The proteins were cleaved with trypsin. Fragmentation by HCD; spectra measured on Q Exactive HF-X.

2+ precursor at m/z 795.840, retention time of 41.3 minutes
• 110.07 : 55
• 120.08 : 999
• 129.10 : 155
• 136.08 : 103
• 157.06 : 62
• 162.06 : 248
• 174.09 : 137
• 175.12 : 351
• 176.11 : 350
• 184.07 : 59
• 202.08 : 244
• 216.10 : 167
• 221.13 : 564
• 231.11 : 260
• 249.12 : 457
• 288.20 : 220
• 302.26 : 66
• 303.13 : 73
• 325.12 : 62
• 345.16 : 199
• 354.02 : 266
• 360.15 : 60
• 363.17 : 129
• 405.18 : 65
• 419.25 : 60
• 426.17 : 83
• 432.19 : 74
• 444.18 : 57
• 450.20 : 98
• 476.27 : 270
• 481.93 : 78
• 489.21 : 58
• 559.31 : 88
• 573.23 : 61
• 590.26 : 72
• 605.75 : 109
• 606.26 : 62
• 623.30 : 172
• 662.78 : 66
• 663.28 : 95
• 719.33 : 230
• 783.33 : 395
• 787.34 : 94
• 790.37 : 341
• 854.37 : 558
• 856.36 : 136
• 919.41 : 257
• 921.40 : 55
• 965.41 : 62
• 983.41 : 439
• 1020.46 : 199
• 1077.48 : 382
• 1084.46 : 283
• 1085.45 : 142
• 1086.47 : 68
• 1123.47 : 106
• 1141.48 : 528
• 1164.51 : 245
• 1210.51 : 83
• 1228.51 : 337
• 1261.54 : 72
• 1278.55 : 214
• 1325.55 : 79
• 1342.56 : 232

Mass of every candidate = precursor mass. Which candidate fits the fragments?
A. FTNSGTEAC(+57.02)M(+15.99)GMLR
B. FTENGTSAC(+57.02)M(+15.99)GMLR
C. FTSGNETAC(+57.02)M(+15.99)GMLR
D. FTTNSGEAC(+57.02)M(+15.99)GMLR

Option A. b and y ions matched in the spectrum: 15 for A, 9 for B, 10 for C and 10 for D.

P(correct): 0.98
Interpreted peaks:
* 120.08 = imm. F
* 174.09 = NS-CO internal
* 175.12 = y1
* 184.07 = NS-H2O internal
* 202.08 = NS internal
* 216.10 = TN internal
* 221.13 = a2
* 231.11 = b2-H2O
* 249.12 = b2
* 288.20 = y2
* 303.13 = TNS internal
* 345.16 = b3-H2O
* 360.15 = TNSG internal
* 363.17 = b3
* 419.25 = y3
* 432.19 = b4-H2O
* 450.20 = b4
* 476.27 = y4
* 489.21 = b5-H2O
* 559.31 = y5-CH4SO
* 590.26 = b6-H2O
* 605.75 = y11-H2O^2+
* 623.30 = y5
* 662.78 = y12-H2O^2+
* 663.28 = y12-H2O^2+ isotope
* 719.33 = y6-CH4SO
* 783.33 = y6
* 790.37 = y7-CH4SO
* 854.37 = y7
* 919.41 = y8-CH4SO
* 965.41 = y8-H2O
* 983.41 = y8
* 1020.46 = y9-CH4SO
* 1077.48 = y10-CH4SO
* 1084.46 = y9
* 1123.47 = y10-H2O
* 1141.48 = y10
* 1164.51 = y11-CH4SO
* 1210.51 = y11-H2O
* 1228.51 = y11
* 1278.55 = y12-CH4SO
* 1342.56 = y12